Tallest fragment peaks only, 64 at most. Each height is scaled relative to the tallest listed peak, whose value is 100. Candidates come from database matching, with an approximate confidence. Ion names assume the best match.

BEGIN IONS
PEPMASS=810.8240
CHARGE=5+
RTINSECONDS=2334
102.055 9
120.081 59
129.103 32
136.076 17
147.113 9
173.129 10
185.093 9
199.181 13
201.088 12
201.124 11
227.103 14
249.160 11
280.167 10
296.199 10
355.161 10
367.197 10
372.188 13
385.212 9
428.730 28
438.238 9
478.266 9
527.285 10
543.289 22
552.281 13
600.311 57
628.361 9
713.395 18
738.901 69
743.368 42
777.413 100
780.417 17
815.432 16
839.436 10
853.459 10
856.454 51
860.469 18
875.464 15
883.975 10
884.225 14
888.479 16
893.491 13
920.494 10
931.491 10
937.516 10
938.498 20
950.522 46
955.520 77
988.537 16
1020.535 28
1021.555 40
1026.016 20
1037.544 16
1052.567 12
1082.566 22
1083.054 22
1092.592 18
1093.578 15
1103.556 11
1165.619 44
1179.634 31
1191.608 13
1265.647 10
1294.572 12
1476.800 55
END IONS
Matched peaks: 147.113 (y1 +K), 888.479 (y18^2+), 988.537 (y20^2+ +SI), 1052.567 (y21^2+ +Q), 1165.619 (y23^2+ +PE), 777.413 (y23^3+), 201.088 (b2 +AE), 129.103 (y1-H2O), 355.161 (internal PEQ), 372.188 (internal GEGK), 102.055 (imm E), 120.081 (imm F), 136.076 (imm Y)
Proposed sequence: AEEDVYKTGDSVLISIPEQSIAGHVAFGEGKLAYITGGK
Certainty: 60%
Other contenders: none
Another precursor seems to contribute: NGKTDLNLVPSISAAGIEEVYLK, charge 3, m/z 811.10; its peaks: 743.368 (b7), 780.417 (y6), 856.454 (b8), 950.522 (y8), 955.520 (b9), 1021.555 (y9), 1092.592 (y10), 1179.634 (y11), 1476.800 (y14)

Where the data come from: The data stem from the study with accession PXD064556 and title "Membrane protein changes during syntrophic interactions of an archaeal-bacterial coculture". Organisms in this study: Nitratidesulfovibrio vulgaris str. Hildenborough and Methanococcus maripaludis S2. Sample conditions: treatment: monoculture; material: whole cells; medium: CCMA medium, anaerobic, 37 °C; time: stationary phase. Proteolysis: trypsin. Tandem mass spectra were obtained on Orbitrap Exploris 480 by means of HCD fragmentation.